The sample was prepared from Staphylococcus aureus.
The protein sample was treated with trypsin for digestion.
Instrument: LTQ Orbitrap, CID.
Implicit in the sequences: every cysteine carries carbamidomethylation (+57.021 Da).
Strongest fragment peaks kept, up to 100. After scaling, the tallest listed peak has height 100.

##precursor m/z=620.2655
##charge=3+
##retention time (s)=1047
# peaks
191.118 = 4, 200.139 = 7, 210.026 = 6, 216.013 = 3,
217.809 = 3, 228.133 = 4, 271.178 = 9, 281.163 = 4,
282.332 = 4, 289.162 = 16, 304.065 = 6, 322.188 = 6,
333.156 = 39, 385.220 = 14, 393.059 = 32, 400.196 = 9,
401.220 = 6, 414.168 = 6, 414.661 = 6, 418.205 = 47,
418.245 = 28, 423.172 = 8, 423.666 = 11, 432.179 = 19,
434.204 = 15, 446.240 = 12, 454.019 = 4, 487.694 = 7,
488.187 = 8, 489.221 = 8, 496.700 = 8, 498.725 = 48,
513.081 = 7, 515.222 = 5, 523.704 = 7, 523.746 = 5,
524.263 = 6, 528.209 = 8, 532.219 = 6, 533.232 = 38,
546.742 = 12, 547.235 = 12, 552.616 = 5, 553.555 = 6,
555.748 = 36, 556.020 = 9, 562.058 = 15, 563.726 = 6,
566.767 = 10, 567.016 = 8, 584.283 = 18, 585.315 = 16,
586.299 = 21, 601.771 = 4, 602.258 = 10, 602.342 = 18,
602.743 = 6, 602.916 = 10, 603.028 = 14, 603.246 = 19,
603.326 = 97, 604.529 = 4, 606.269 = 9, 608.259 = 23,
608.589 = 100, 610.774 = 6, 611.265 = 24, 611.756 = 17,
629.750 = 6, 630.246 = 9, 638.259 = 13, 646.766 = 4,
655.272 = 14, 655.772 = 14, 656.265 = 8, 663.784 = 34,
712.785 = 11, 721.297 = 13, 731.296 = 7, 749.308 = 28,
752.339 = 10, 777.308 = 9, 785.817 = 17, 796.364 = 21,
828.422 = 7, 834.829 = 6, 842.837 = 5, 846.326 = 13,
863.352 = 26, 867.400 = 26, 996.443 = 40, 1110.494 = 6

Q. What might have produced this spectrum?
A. IAHFDPDAENESDENR
Certainty: 0.99

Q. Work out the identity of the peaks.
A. y2+ at 289.162 | b3+ at 322.188 | y3-H2O+ at 400.196 | y3+ at 418.205 | y7-H2O++ at 423.172 | y7-NH3++ at 423.666 | y7++ at 432.179 | b8++ at 434.204 | y8-H2O++ at 487.694 | y8-NH3++ at 488.187 | y8++ at 496.700 | b9++ at 498.725 | y4-H2O+ at 515.222 | y9-NH3++ at 523.704 | y9++ at 532.219 | y4+ at 533.232 | b10-H2O++ at 546.742 | b10-NH3++ at 547.235 | b10++ at 555.748 | b5+ at 584.283 | y5-H2O+ at 602.258 | b11-H2O++ at 611.265 | b11-NH3++ at 611.756 | y11-NH3++ at 629.750 | y11-NH3++ 13C at 630.246 | y11++ at 638.259 | b12-NH3++ at 655.272 | b12-NH3++ 13C at 655.772 | b12++ at 663.784 | b13-NH3++ at 712.785 | b13++ at 721.297 | y6-H2O+ at 731.296 | y6+ at 749.308 | b14-NH3++ at 777.308 | b14++ at 785.817 | b7+ at 796.364 | b15++ at 842.837 | y7-NH3+ at 846.326 | y7+ at 863.352 | b8+ at 867.400 | b9+ at 996.443 | b10+ at 1110.494

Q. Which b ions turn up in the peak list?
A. b3, b5, b7, b8, b9, b10, b12, b13, b14 and b15.